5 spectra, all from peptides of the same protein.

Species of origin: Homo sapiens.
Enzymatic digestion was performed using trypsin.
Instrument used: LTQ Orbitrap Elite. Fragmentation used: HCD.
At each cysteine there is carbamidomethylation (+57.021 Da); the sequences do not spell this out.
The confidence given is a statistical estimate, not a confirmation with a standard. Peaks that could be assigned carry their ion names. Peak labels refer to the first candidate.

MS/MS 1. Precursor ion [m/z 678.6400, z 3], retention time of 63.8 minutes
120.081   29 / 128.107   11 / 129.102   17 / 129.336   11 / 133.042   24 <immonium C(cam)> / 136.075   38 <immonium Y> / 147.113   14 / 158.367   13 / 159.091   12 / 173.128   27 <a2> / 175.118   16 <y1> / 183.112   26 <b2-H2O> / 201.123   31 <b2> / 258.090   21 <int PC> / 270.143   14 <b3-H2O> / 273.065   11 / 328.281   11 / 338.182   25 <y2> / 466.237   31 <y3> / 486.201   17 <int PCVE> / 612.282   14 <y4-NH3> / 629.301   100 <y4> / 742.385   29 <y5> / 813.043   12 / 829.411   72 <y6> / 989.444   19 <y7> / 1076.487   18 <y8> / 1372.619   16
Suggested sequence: VTSPCVEANSCSLYQYR - 99%

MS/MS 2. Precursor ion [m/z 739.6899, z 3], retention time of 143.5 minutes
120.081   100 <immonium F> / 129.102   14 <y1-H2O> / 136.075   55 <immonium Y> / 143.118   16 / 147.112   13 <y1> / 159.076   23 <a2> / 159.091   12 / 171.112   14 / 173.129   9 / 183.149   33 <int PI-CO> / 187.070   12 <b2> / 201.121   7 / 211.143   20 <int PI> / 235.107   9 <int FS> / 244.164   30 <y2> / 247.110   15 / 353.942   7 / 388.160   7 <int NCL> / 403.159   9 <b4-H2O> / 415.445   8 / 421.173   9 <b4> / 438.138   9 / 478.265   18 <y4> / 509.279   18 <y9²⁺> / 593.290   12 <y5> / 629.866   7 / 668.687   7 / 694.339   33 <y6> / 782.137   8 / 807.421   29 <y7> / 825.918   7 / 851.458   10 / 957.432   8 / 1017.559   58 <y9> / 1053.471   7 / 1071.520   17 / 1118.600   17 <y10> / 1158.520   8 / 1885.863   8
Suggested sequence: DAFSYNCLQTPIITDFSPK - 99%

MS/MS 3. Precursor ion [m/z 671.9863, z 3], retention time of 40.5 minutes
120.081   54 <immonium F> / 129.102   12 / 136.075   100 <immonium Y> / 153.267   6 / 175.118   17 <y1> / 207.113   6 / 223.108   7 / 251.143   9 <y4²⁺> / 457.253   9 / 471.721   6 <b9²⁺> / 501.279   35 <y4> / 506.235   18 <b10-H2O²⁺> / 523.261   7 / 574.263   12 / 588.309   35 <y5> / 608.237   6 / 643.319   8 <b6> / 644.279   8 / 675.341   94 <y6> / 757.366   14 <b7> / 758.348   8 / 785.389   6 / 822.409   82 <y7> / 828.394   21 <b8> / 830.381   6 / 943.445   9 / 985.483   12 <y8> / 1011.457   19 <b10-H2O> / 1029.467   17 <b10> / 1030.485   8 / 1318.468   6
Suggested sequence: IAYHSANANSYFSSPTQR - 99%

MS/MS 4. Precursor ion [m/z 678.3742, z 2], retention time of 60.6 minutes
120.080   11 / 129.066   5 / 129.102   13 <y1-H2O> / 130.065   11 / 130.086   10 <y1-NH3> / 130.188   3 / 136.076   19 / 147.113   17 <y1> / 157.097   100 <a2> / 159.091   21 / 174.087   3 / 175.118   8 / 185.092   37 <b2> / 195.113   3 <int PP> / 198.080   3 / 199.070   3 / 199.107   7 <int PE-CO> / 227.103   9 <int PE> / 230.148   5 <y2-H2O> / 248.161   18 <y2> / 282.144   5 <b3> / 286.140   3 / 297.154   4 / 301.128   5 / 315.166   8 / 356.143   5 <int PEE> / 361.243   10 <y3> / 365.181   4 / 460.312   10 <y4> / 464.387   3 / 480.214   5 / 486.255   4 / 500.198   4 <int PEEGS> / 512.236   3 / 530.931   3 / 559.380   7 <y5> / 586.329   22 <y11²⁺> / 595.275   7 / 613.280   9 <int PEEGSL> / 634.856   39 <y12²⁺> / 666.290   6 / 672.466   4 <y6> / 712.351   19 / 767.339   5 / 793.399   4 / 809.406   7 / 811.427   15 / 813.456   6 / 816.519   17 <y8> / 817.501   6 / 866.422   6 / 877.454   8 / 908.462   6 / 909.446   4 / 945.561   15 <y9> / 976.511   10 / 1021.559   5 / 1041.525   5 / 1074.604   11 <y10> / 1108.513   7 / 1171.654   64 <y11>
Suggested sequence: SPPEEGSLVVITK - 99%

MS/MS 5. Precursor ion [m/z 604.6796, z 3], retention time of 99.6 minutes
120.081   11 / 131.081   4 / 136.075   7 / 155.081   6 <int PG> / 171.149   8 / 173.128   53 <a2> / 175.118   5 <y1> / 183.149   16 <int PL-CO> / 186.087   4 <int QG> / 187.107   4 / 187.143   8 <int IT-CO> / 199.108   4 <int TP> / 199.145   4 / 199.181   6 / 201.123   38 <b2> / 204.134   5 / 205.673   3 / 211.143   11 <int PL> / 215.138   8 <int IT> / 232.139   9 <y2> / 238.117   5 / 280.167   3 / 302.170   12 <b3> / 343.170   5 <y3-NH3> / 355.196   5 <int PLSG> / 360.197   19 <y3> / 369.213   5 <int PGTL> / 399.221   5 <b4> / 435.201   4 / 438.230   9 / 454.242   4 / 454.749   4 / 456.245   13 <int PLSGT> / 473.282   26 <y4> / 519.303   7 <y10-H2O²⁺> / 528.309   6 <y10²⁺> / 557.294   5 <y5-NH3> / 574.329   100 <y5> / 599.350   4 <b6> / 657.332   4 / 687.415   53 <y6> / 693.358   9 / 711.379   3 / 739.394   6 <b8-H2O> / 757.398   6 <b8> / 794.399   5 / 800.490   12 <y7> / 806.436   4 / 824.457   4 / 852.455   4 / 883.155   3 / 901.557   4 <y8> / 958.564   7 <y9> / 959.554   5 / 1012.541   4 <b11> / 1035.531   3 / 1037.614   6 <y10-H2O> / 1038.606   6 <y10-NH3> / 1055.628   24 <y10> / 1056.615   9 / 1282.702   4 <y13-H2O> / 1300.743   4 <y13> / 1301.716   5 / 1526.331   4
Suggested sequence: SITPLSGTPGTLITIQGR - 99%

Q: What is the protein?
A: Fibrocystin-L (PKHD1L1, Q86WI1).